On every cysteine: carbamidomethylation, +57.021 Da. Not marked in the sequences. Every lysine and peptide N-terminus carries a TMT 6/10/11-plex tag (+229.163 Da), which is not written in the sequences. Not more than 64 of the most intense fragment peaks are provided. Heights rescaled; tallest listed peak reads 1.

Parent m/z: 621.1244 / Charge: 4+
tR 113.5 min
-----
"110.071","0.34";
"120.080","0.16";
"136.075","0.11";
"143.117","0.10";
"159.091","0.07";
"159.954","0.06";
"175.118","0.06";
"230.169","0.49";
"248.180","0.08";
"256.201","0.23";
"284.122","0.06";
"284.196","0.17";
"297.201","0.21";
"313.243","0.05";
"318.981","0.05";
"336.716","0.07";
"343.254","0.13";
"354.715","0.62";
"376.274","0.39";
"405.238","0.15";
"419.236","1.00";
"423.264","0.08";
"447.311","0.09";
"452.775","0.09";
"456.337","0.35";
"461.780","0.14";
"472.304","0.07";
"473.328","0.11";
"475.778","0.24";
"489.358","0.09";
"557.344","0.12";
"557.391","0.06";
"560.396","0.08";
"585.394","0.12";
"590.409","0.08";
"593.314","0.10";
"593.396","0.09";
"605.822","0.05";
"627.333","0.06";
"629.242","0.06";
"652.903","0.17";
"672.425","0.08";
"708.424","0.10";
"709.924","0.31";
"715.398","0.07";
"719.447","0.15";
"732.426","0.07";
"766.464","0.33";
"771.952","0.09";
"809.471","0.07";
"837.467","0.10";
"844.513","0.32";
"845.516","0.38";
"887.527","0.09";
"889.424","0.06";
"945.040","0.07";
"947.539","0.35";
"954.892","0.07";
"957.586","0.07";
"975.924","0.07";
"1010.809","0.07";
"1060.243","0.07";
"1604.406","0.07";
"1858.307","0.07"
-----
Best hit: ILHDEILNKPMETLK (99%)
Mods: only the fixed ones; Molecular formula: C104[13C]12H196N23[15N]3O30S; Precursor error: +1.6 ppm; Share of listed intensity explained: 60%; Source protein: Solute carrier family 35 member A3 (SLC35A3, A0ABI7YTC0); Location: 72-86; Precursor neutral mass: 2480.468 Da
Annotated peaks:
110.071: imm. H
230.169: intact tag
297.201: b(3)++
343.254: b(1)
354.715: b(4)++
376.274: y(1)
419.236: b(5)++
456.337: b(2)
472.304: internal-NK
475.778: b(6)++
489.358: y(2)
585.394: internal-LNK
590.409: y(3)
593.396: b(3)
652.903: y(7)++
708.424: b(4)
709.924: y(8)++
715.398: internal-KPME
719.447: y(4)
766.464: y(9)++
809.471: a(5)
837.467: b(5)
887.527: y(11)++
945.040: y(12)++
947.539: y(6)

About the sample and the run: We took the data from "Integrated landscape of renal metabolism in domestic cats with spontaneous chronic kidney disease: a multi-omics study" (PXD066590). Biological source: Felis catus. Recorded for this sample: material: kidney cortex. Proteins were cut into peptides with trypsin. These spectra were measured on Orbitrap Fusion Lumos.